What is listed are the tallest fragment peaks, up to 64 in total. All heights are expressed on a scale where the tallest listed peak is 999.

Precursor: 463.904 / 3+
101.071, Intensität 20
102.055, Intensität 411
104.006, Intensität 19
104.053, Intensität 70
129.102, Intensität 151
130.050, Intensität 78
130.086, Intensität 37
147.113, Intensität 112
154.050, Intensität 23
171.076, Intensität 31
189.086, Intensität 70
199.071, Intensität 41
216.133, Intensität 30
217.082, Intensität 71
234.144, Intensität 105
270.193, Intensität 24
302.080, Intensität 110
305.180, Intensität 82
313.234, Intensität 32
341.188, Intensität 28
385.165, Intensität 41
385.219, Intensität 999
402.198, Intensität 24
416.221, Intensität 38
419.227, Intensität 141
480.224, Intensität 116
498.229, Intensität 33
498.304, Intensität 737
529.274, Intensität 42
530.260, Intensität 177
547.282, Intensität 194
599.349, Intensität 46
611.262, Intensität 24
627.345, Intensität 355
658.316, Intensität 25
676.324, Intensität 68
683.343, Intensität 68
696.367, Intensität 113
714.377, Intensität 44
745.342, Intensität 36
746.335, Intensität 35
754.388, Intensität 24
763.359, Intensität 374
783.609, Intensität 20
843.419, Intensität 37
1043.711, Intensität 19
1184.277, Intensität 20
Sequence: RIDIESEQNASK
Assignment confidence: confident, 99%
Elemental formula: C56H96N18O23 | Theoretical neutral mass: 1388.6896 Da | Intensity explained: 85% | Observed mass: 1388.690 Da | Order taken from the database: R1-I2
Marked peaks: 147.113: y1; 234.144: y2; 305.180: y3; 419.227: y4; 547.282: y5; 676.324: y6; 763.359: y7; 270.193: b2; 385.219: b3; 498.304: b4; 627.345: b5; 714.377: b6; 843.419: b7; 129.102: y1-H2O; 130.086: y1-NH3; 216.133: y2-H2O; 402.198: y4-NH3; 529.274: y5-H2O; 530.260: y5-NH3; 658.316: y6-H2O; 745.342: y7-H2O; 746.335: y7-NH3; 696.367: b6-H2O; 599.349: a5; 189.086: int. ES-CO; 199.071: int. ES-H2O; 217.082: int. ES; 101.071: imm. Q; 102.055: imm. E

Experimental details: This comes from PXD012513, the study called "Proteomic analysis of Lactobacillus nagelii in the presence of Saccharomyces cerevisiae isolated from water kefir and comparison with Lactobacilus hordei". Protein digestion was performed with trypsin. Instrument: Q Exactive HF; fragmentation: HCD.